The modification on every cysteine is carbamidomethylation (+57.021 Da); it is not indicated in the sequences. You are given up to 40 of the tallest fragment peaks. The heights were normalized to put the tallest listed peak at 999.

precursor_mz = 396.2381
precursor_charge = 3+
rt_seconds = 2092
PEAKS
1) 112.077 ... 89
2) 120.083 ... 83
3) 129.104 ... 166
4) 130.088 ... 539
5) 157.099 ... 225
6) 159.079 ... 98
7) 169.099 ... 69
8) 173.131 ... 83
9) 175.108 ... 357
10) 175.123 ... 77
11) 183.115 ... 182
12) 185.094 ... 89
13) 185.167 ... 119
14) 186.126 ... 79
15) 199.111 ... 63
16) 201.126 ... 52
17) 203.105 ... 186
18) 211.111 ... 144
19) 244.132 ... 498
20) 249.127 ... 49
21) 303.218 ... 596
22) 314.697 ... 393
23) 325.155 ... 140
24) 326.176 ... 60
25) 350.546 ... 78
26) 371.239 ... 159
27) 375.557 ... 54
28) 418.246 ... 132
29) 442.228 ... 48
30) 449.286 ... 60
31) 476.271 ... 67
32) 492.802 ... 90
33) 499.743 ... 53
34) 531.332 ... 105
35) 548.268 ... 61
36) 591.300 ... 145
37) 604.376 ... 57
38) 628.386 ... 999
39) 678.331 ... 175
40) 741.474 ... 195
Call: TTSGVLPLDKR
Reliability: confident
Next best: none
PTMs: none; Chemical formula: C51H91N15O17; Mass error: +17.4 ppm; Share of listed intensity explained: 63%; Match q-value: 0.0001; Neutral mass: 1185.692 Da
Peak labels: y5 (628.386); y2 (303.218); int. DK (244.132); y5^2 (314.697); a2 (175.108); int. GV (157.099); y6 (741.474); b2 (203.105); int. GV-CO (129.104); y6^2 (371.239); y3 (418.246); y4 (531.332); y9^2 (492.802); b2-H2O (185.094); y1 (175.123); y8^2 (449.286); int. PLD (326.176)

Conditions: Sample conditions: material: bacterial cells; medium: meat simulation medium; time: exponential growth phase. Protease for the digest: trypsin. The mass spectrometer used was Q Exactive HF-X, with HCD as the fragmentation method.